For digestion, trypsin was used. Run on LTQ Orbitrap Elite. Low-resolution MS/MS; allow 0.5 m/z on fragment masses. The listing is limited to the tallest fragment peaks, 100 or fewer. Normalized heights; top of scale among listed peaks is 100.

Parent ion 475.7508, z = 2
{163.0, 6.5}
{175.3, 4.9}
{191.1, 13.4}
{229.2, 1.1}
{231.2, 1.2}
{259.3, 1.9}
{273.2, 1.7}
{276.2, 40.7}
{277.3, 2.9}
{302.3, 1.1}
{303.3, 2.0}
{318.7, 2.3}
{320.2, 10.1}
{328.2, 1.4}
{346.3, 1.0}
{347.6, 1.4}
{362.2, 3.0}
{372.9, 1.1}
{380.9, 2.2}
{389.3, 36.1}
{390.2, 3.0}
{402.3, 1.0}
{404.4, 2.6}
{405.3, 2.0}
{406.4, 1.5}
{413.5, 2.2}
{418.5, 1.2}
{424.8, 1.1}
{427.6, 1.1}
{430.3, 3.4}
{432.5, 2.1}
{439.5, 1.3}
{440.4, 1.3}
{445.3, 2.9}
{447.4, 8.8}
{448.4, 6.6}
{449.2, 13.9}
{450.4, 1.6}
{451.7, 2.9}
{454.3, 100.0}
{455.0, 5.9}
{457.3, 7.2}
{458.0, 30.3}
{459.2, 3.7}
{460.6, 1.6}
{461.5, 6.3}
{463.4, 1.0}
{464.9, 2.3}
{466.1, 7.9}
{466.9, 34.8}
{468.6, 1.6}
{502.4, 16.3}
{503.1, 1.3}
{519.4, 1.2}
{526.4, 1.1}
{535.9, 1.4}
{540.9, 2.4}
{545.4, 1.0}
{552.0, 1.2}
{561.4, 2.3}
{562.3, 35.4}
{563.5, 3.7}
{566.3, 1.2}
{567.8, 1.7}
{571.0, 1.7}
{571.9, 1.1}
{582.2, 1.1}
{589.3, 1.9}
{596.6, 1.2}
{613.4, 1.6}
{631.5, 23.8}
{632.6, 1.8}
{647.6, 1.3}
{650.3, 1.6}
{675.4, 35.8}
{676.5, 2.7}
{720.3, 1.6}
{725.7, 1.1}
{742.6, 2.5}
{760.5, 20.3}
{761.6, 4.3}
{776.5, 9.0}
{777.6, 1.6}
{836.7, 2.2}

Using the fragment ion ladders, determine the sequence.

Since the precursor at m/z 475.7508 has charge 2+, its neutral mass is 949.487 Da.

y-ion series, C-terminus onward, starting at 19.018 (water plus a proton):
y1 175.3: +156.3 = R
y2 276.2: +100.9 = T
y3 389.3: +113.1 = L/I
y4 502.4: +113.1 = L/I
y5 631.5: +129.1 = E
y6 760.5: +129.0 = E
From the final y ion to the whole peptide (MH+): 190.0 = residues not identified by this step

Take a proton (1.007) as the start and read the b series from the N-terminus:
b 191.1: +190.1 = residues not identified by this step
b 320.2: +129.1 = E
b 449.2: +129.0 = E
b 562.3: +113.1 = L/I
b 675.4: +113.1 = L/I
b 776.5: +101.1 = T
From: last b ion; to: whole peptide (MH+ - H2O); difference: 156.0 = R

So far the sequence reads [190.1]EELLTR, with masses in place of the unread parts. Any L could be I.

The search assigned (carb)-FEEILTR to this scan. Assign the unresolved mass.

190.1 = (carb)-F (calculated 190.074)
The peptide's calculated mass is 949.487 Da.

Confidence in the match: high
Peak labels: 175.3 (y1), 276.2 (y2), 389.3 (y3), 502.4 (y4), 631.5 (y5), 760.5 (y6), 380.9 (y6++), 191.1 (b1), 320.2 (b2), 449.2 (b3), 562.3 (b4), 675.4 (b5), 776.5 (b6), 466.9 (precursor-H2O++), 390.2 (y3 M+1), 450.4 (b3 M+1), 632.6 (y5 M+1), 676.5 (b5 M+1), 761.6 (y6 M+1), 777.6 (b6 M+1)